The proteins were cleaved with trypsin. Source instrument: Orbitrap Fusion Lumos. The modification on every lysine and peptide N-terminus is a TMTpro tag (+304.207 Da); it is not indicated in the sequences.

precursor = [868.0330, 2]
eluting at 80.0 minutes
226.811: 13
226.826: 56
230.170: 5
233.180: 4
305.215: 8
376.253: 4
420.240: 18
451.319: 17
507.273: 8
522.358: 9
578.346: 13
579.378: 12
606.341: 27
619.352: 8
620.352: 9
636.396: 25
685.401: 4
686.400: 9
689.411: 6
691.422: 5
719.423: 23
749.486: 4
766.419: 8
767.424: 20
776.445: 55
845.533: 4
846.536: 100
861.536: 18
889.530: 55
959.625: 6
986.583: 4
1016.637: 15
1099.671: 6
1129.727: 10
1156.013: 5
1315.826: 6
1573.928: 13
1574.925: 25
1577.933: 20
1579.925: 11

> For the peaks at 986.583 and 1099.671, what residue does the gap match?
It works out to 113.088, which fits leucine or isoleucine (L/I) (residue mass 113.084).

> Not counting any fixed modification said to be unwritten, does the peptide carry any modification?
Yes, list deamidation on N1.

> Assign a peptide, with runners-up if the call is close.
N[+0.9840]SVLGLPLGGAK - 0.99

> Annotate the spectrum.
ion	m/z
tag ion	305.215
b1	420.240
y1	451.319
b2	507.273
y2	522.358
a3	578.346
y3	579.378
b3	606.341
y4	636.396
b4	719.423
y5	749.486
b5	776.445
y6	846.536
a6	861.536
b6	889.530
y7	959.625
b7	986.583
y8	1016.637
b8	1099.671
y9	1129.727
y11	1315.826